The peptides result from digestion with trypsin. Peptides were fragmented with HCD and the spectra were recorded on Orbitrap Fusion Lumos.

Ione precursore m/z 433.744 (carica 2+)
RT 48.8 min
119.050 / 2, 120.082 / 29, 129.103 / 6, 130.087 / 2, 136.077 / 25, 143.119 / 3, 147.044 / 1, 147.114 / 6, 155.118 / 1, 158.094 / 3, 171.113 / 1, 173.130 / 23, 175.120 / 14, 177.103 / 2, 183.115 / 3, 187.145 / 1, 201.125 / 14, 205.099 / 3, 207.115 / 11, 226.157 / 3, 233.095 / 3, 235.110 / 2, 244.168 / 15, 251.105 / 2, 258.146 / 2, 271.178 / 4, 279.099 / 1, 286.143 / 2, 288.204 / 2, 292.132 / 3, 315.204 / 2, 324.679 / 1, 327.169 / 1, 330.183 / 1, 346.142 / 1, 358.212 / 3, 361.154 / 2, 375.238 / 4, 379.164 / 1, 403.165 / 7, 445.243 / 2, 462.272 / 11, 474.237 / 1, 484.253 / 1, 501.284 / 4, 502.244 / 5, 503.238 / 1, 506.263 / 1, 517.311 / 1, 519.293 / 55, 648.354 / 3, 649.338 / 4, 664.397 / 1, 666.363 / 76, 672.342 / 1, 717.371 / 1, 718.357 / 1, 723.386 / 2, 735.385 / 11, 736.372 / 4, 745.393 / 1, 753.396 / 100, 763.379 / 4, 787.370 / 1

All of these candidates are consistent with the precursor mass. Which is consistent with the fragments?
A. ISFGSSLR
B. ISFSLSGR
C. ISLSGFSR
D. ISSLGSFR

The answer is ISFGSSLR, option A.

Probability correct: 99%
Peak identities: y1 (175.12), y2 (288.20), y3 (375.24), y4 (462.27), y5 (519.29), y6 (666.36), y7 (753.40), b2 (201.13), y1-NH3 (158.09), y2-NH3 (271.18), y3-NH3 (358.21), y4-NH3 (445.24), y5-H2O (501.28), y6-H2O (648.35), y6-NH3 (649.34), y6-H2O++ (324.68), y7-H2O (735.39), y7-NH3 (736.37), b2-H2O (183.12), b3-H2O (330.18), b5-H2O (474.24), a2 (173.13), int. FG-CO (177.10), int. FG (205.10), int. SF-CO (207.12), int. SF (235.11), int. SFG (292.13), int. SFGS (379.16), Imm-F (120.08)